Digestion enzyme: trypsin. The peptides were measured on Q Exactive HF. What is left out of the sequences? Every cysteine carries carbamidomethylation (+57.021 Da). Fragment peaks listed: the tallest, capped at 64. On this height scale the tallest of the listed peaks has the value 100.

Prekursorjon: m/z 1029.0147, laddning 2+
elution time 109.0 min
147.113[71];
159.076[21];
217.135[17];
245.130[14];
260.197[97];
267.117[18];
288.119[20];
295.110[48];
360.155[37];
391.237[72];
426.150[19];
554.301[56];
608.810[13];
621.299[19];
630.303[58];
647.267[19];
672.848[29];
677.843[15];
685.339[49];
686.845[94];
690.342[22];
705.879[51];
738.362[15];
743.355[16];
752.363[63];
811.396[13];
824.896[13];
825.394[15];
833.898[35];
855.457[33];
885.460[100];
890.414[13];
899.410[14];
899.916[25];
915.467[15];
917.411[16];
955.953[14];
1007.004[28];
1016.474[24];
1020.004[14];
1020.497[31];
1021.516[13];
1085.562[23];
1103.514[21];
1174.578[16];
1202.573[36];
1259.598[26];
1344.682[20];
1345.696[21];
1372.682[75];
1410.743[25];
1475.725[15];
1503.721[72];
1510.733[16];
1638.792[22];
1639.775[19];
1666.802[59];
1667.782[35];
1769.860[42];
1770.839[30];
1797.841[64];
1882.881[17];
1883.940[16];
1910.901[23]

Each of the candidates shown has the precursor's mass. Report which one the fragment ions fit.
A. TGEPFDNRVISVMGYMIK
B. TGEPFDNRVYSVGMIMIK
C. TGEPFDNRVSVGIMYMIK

C, that is, TGEPFDNRVSVGIMYMIK.

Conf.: firm
Peak assignments: 147.11 = y1+ +K; 260.20 = y2+ +I; 391.24 = y3+ +M; 554.30 = y4+ +Y; 685.34 = y5+ +M; 1410.74 = y12+; 705.88 = y12++; 885.46 = y15++ +PFD; 159.08 = b2+ +TG; 288.12 = b3+ +E; 647.27 = b6+ +PFD; 917.41 = b8+ +NR; 1016.47 = b9+ +V; 1103.51 = b10+ +S; 1202.57 = b11+ +V; 1259.60 = b12+ +G; 630.30 = b12++; 1372.68 = b13+ +I; 686.85 = b13++; 1503.72 = b14+ +M; 752.36 = b14++; 1666.80 = b15+ +Y; 833.90 = b15++; 1797.84 = b16+ +M; 899.41 = b16++; 1910.90 = b17+ +I; 955.95 = b17++; 621.30 = b12-H2O++; 677.84 = b13-H2O++; 743.36 = b14-H2O++; 824.90 = b15-H2O++; 825.39 = b15-NH3++; 890.41 = b16-H2O++; 1174.58 = a11+; 1344.68 = a13+; 1475.73 = a14+; 1638.79 = a15+; 1020.00 = parent-H2O++; 1020.50 = parent-NH3++; 217.14 = internal PF-CO; 245.13 = internal PF; 267.12 = internal MY-CO; 295.11 = internal MY; 360.16 = internal PFD; 426.15 = internal MYM; 899.92 = b16++ 13C; 1345.70 = a13+ 13C